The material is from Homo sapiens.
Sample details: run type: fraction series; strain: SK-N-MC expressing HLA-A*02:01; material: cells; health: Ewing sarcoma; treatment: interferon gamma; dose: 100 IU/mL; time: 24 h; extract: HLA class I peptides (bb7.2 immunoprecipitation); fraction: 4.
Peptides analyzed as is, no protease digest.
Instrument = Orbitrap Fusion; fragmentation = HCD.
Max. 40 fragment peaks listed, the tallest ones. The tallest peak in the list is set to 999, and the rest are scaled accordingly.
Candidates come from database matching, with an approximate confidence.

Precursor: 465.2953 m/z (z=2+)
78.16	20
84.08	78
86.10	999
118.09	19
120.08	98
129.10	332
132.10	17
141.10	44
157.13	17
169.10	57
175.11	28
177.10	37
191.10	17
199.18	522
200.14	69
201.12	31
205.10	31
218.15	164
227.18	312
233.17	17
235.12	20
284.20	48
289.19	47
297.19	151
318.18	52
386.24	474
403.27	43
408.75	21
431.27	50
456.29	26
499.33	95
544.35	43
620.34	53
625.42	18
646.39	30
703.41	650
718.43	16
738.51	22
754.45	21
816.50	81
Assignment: LLGFIPAKA [0.99]
Mods: none; Formula: C46H76N10O10; Mass error: +1.6 ppm; Share of listed intensity explained: 87%; Bond coverage: 7 of 8; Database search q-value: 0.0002; Source protein: Regulator of nonsense transcripts 1 (UPF1, Q92900); Taxon: Homo sapiens; Order not fixed by the main ion series: K8-A9
Peak assignments: 218.15: y2; 289.19: y3; 386.24: y4; 499.33: y5; 646.39: y6; 703.41: y7; 816.50: y8; 408.75: y8^2; 227.18: b2; 284.20: b3; 431.27: b4; 544.35: b5; 200.14: y2-18; 201.12: y2-17; 199.18: a2; 403.27: a4; 456.29: prec-18^2; 141.10: int PA-28; 169.10: int PA; 177.10: int GF-28; 205.10: int GF; 297.19: int PAK; 318.18: int LGF; 84.08: immonium K-17; 86.10: immonium L/I; 120.08: immonium F